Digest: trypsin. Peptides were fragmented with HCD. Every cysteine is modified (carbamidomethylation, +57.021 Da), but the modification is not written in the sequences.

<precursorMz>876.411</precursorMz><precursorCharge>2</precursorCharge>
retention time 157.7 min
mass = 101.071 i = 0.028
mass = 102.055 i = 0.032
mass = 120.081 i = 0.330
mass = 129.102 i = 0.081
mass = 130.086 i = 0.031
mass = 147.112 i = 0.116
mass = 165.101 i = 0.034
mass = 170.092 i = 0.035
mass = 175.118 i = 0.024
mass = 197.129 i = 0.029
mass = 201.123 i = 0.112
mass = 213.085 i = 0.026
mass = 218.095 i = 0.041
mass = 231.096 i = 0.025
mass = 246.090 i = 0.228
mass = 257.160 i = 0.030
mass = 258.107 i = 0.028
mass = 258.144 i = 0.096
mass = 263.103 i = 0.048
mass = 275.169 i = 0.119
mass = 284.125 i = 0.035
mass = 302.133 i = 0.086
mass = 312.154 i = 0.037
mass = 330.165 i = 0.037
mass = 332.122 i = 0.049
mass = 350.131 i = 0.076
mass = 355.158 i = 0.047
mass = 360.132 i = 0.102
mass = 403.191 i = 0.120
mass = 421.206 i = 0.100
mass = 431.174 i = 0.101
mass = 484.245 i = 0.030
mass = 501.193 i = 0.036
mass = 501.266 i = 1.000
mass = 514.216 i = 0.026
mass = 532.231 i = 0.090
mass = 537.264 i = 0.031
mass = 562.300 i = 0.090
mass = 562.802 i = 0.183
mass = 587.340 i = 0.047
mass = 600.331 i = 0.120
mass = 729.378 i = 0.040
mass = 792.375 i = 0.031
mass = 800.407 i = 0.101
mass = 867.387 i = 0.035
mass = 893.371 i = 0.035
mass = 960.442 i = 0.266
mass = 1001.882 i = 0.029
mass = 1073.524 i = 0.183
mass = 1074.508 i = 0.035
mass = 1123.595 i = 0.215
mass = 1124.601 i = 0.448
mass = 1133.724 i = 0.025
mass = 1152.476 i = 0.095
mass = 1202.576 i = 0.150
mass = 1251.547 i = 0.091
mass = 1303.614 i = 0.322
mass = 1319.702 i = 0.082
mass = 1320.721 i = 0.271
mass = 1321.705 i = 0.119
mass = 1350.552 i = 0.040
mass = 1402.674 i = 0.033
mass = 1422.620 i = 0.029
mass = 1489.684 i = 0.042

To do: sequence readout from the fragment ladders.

The precursor, m/z 876.411 with charge state 2+, has neutral mass 1750.807 Da.

y-ion ladder, read starting at the C-terminus, from H2O plus a proton (19.018):
y1 147.112: +128.094 = K
y2 275.169: +128.057 = Q
y4 501.266: +226.097 = a gap that may be E + P (this step gives no order)
y5 600.331: +99.065 = V
y6 729.378: +129.047 = E
y7 800.407: +71.029 = A
y8 960.442: +160.035 = C(+57.02)
y9 1073.524: +113.082 = L/I
y10 1202.576: +129.052 = E
y11 1303.614: +101.038 = T
y12 1402.674: +99.060 = V
Step from the final y ion to the whole peptide (MH+): 349.14 = a gap that may be W + Y (this step gives no order)

b-ion series, N-terminus onward, starting at 1.007 (a proton):
b2 263.103: +262.096 = a gap that may be D + F, or M + M (this step gives no order)
b3 350.131: +87.028 = S
b? 792.375: +442.244 = a gap of unknown composition
b? 1152.476: +360.101 = a gap of unknown composition
b? 1251.547: +99.071 = V

The steps fix <gap 262.096>SVTELCAEV<gap 226.097>QK, where a mass stands for residues that they leave open. Mass does not tell L from I, so L stands for either.

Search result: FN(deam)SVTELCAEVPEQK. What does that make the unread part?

262.096: FN(deam), 262.095 by calculation
226.097: PE, 226.095 by calculation
The whole peptide comes to 1750.808 Da, against 1750.807 measured.

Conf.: firm
Fragment matches:
147.112	y(1)+
275.169	y(2)+
501.266	y(4)+
600.331	y(5)+
729.378	y(6)+
800.407	y(7)+
960.442	y(8)+
1073.524	y(9)+
537.264	y(9)++
1202.576	y(10)+
1303.614	y(11)+
1402.674	y(12)+
263.103	b(2)+
350.131	b(3)+
792.375	b(7)+
1152.476	b(10)+
1251.547	b(11)+
129.102	y(1)-H2O+
130.086	y(1)-NH3+
257.160	y(2)-H2O+
258.144	y(2)-NH3+
484.245	y(4)-NH3+
332.122	b(3)-H2O+
532.231	b(5)-H2O+
867.387	p-H2O++
197.129	int VP
201.123	int VT
213.085	int TE-H2O
231.096	int TE
258.107	int EQ
284.125	int N(deam)SV-H2O
302.133	int N(deam)SV
312.154	int VTE-H2O
330.165	int VTE
355.158	int PEQ
101.071	immonium Q
102.055	immonium E
120.081	immonium F